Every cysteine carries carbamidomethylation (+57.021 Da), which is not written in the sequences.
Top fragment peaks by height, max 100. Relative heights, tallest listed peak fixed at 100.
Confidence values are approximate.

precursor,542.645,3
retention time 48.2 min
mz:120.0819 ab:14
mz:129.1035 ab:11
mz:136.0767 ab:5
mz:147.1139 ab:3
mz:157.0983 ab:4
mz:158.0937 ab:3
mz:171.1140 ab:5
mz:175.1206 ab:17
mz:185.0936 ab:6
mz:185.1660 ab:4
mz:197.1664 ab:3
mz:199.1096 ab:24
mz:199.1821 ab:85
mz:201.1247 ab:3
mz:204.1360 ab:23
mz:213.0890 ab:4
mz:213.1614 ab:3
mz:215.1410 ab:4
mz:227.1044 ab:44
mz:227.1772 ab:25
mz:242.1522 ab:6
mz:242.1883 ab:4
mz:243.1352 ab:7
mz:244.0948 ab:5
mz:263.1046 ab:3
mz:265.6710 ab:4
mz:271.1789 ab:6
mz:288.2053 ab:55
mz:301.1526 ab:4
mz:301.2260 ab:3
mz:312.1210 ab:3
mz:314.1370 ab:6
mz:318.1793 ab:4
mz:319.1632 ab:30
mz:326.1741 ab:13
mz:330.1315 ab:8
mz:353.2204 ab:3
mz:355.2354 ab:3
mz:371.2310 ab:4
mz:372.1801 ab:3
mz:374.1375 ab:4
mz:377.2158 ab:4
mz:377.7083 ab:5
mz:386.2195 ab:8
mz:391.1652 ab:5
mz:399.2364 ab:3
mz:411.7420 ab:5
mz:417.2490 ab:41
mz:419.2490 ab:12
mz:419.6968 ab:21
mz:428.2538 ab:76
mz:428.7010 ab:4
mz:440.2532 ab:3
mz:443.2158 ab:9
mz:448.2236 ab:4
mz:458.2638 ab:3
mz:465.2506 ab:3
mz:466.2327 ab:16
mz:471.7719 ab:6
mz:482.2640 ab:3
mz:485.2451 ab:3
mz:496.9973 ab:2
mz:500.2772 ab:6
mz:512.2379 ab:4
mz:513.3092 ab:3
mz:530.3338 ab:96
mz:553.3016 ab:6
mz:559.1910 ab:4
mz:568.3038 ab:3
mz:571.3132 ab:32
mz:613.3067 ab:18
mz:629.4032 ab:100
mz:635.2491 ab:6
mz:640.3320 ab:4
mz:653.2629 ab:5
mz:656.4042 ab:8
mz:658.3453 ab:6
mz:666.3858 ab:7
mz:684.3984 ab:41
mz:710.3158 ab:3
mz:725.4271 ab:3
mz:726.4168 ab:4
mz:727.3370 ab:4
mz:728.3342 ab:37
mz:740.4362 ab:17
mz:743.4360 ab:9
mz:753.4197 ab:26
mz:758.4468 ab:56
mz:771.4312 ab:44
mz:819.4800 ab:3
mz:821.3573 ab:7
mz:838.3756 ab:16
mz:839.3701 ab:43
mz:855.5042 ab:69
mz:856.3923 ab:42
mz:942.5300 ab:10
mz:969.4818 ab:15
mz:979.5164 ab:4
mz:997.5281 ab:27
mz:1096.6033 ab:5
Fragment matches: y1+ 175.12, y2+ 288.21, y3+ 417.25, y4+ 530.33, y4++ 265.67, y5+ 629.40, y6+ 758.45, y7+ 855.50, y7++ 428.25, y8+ 942.53, y8++ 471.77, b2+ 242.19, b3+ 371.23, b4+ 500.28, b5+ 571.31, b6+ 684.40, b7+ 771.43, b7++ 386.22, b9+ 997.53, b10+ 1096.60, y1-NH3+ 158.09, y2-NH3+ 271.18, y3-H2O+ 399.24, y4-NH3+ 513.31, y6-H2O+ 740.44, y7-H2O++ 419.25, b3-H2O+ 353.22, b4-H2O+ 482.26, b5-H2O+ 553.30, b6-H2O+ 666.39, b7-H2O+ 753.42, b7-H2O++ 377.22, b7-NH3++ 377.71, b9-H2O+ 979.52, a6+ 656.40, a7+ 743.44, SP-CO internal 157.10, SP internal 185.09, VL-CO internal 185.17, PE-CO internal 199.11, LS internal 201.12, VL internal 213.16, LE-CO internal 215.14, PE internal 227.10, LE internal 243.14, EEA-H2O internal 312.12, SPE internal 314.14, PEV internal 326.17, EEA internal 330.13, LEE internal 372.18, LEEA internal 443.22, PEVLE internal 568.30
Sequence: KLEEALSPEVLELR - very high, 99%
Elemental formula: C72H124N18O24
Calculated mass: 1624.9036 Da
Backbone bonds with an ion: 12 of 13
Taxon: Homo sapiens
Neutral mass: 1624.913 Da
Order not fixed by the main ion series: K1-L2

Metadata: Sample organism: Homo sapiens. MS2 fragmentation method: HCD.